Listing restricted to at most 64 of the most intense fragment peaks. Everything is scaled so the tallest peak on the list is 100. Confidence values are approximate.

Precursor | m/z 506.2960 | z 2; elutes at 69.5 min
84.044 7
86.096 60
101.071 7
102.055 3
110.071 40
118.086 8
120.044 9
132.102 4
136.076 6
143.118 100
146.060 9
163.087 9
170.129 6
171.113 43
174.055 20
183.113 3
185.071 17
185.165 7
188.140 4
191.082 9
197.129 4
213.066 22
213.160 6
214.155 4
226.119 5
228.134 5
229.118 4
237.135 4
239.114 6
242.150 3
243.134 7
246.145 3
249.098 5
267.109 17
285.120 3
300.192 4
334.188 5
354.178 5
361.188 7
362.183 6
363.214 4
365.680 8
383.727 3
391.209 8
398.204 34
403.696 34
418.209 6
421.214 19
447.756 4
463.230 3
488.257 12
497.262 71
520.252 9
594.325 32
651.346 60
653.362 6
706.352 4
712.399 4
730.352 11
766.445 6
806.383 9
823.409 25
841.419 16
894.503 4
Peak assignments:
y1 +V	118.086
y2 +Q	246.145
y6	712.399
b2 +VL	213.160
b3 +S	300.192
b6 +PQQ	653.362
b7 +L	766.445
b8 +Q	894.503
y2-H2O	228.134
y2-NH3	229.118
a2	185.165
immonium Q-NH3	84.044
immonium L/I	86.096
immonium Q	101.071
Proposed sequence: VLSPQQLQV [good]
Chemical formula: C45H78N12O14
Mass error: +1.4 ppm
Intensity explained: 15%
Bonds covered: 5 of 8
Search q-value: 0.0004
From protein: Forkhead box protein P1 (FOXP1, Q9H334)
Location: 120-128
Species: Homo sapiens

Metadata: The specimen is from Homo sapiens. Sample conditions: run type: fraction series; strain: SK-N-MC expressing HLA-A*02:01; material: cells; health: Ewing sarcoma; treatment: interferon gamma; dose: 100 IU/mL; time: 24 h; extract: HLA class I peptides (bb7.2 immunoprecipitation); fraction: 8. Digestion protocol: none (no protease). Instrument = Orbitrap Fusion; fragmentation = HCD.